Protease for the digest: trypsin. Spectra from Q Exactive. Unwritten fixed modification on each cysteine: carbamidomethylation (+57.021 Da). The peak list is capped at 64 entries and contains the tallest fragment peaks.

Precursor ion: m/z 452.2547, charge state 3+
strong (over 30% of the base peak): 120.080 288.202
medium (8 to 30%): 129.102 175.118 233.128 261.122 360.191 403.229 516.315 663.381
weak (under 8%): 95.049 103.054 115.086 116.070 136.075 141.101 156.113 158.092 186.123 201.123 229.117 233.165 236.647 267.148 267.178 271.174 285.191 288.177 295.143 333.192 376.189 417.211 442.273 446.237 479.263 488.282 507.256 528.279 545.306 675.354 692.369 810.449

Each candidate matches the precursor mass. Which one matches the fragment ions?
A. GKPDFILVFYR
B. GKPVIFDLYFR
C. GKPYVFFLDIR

C, namely GKPYVFFLDIR. Ion types: b and y; matched: 2 for A, 2 for B and 10 for C.

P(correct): 0.98
Fragment assignments:
y1 175.118
y2 288.202
y3 403.229
y4 516.315
y5 663.381
y6 810.449
b2 186.123
b4 446.237
b5 545.306
b6 692.369
y1-NH3 158.092
y2-NH3 271.174
b5-NH3 528.279
b6-NH3 675.354
internal-LD-CO 201.123
internal-LD 229.117
internal-PY-CO 233.128
internal-PY 261.122
internal-FF-CO 267.148
internal-FF 295.143
internal-PYV 360.191
internal-KPYV 488.282
internal-PYVF 507.256
imm(F) 120.080
imm(Y) 136.075